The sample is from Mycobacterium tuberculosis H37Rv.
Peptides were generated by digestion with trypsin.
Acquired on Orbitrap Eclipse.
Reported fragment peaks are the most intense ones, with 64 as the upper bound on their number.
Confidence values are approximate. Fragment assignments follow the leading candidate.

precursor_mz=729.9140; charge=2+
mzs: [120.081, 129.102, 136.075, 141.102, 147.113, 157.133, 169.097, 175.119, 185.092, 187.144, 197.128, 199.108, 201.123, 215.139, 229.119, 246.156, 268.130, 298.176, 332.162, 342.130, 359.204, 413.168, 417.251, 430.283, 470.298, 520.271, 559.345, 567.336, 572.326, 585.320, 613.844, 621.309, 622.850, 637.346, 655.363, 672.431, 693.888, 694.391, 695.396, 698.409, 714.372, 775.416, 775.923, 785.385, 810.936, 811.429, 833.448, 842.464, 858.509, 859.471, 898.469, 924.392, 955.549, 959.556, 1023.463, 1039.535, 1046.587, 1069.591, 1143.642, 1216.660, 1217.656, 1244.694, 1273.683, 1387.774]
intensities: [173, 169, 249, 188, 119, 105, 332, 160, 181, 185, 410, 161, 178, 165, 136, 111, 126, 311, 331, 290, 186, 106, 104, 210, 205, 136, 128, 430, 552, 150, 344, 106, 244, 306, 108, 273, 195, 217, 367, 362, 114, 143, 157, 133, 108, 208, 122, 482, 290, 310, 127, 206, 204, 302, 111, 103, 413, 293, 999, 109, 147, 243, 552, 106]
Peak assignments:
129.10  y1-H2O
147.11  y1
187.14  a2
197.13  b2-H2O
215.14  b2
298.18  b3-H2O
559.35  y5
572.33  y10²⁺
613.84  y11-H2O²⁺
622.85  y11²⁺
672.43  y6
858.51  y7
959.56  y8
1046.59  y9
1143.64  y10
1244.69  y11
Suggested sequence: LTTPSTWLEALVK
Est. probability: 0.99
Theoretical neutral mass: 1457.8130 Da; Error: +0.3 ppm; Intensity explained: 35%; Backbone bonds with an ion: 8 of 12; Protein: Conserved protein (Rv3210c, O05856); Precursor neutral mass: 1457.813 Da; Residues whose order the peaks leave open: L1-T2, E9-V12
Probably co-isolated: VEKLDLPEDASPAYLGFNLFQHAIAR, 4+, precursor 729.38. Ions: y1 175.12, b2 229.12, y2 246.16, b4 470.30, y5 567.34, y6 695.40, b6 698.41, y7 842.46, y8 955.55, b9 1039.54, y9 1069.59, y10 1216.66, y11 1273.68